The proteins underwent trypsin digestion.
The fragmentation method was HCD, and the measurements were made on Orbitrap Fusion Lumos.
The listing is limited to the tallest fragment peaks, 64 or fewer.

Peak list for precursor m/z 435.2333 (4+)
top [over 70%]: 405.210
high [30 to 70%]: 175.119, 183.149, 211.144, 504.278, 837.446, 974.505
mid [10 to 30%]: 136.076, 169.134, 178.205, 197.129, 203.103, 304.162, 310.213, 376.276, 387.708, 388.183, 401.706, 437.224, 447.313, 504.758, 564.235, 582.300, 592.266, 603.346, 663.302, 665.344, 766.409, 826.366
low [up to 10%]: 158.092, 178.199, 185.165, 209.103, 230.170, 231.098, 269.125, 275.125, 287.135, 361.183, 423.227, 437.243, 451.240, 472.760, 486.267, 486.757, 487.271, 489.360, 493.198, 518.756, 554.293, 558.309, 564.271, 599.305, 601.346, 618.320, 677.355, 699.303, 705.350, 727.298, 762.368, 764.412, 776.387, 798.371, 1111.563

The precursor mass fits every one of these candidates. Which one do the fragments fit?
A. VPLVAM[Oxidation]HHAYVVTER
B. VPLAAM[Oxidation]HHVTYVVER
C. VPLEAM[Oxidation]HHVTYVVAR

Candidate A.

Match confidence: probable, 95%
Annotated peaks: imm Y = 136.076; y1-NH3 = 158.092; a2 = 169.134; y1 = 175.119; PL-CO internal = 183.149; b2 = 197.129; TE-CO internal = 203.103; HA internal = 209.103; PL internal = 211.144; TE internal = 231.098; HH internal = 275.125; y2-NH3 = 287.135; y2 = 304.162; b3 = 310.213; y3-NH3 = 388.183; y3 = 405.210; b8 2+ = 451.240; y4-H2O = 486.267; b9 2+ = 486.757; AM[Oxidation]HH internal = 493.198; y4 = 504.278; y5 = 603.346; PLVAM[Oxidation]H internal = 665.344; b7 = 764.412; y6 = 766.409; y7 = 837.446; y8 = 974.505; y9 = 1111.563